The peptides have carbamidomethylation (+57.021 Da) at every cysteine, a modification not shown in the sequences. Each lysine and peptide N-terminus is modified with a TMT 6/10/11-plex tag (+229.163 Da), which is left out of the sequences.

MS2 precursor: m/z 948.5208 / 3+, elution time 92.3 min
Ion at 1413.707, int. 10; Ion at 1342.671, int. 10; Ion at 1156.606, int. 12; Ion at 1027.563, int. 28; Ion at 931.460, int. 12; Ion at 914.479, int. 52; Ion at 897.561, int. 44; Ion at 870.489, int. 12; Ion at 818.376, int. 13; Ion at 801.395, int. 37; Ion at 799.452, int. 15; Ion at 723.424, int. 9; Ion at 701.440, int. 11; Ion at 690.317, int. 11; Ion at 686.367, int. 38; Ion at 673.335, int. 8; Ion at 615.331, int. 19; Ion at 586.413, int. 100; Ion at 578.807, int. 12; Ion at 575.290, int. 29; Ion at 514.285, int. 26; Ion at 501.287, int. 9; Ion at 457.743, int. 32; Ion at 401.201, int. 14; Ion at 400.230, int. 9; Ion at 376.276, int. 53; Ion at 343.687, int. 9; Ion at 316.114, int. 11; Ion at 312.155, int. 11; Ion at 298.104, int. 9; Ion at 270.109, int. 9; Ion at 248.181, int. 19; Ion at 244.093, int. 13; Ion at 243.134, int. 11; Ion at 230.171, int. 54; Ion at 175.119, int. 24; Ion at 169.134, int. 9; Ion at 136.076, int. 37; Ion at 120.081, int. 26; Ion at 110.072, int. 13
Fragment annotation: 586.413 (y(3)), 230.171 (intact tag), 376.276 (y(1)), 914.479 (b(6)), 897.561 (y(6)), 136.076 (immonium Y), 801.395 (b(5)), 1027.563 (b(7)), 1156.606 (b(8)), 701.440 (y(4)), 243.134 (IE internal), 312.155 (PVD internal), 316.114 (EAD internal), 1342.671 (b(10)), 1413.707 (b(11)), 298.104 (EAD-18 internal), 673.335 (b(4))
Proposed sequence: GQEEQLIEADAYVSALPVDPLK (confidence 99%)
Elemental formula: C122[13C]8H209N27[15N]2O41
Monoisotopic mass: 2842.5370 Da
Precursor mass error: +1.3 ppm
Share of listed intensity explained: 57%
Cleavages seen: 11 of 21
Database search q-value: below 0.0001
Precursor neutral mass: 2842.541 Da
Order taken from the database: G1-E4, A9-D10, Y12-L16, P17-V18, P20-L21

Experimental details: Organism: Synechococcus elongatus PCC 7942 = FACHB-805. Experimental condition: strain: PCC 7942. Cleavage enzyme: trypsin. Instrument of acquisition: Q Exactive HF.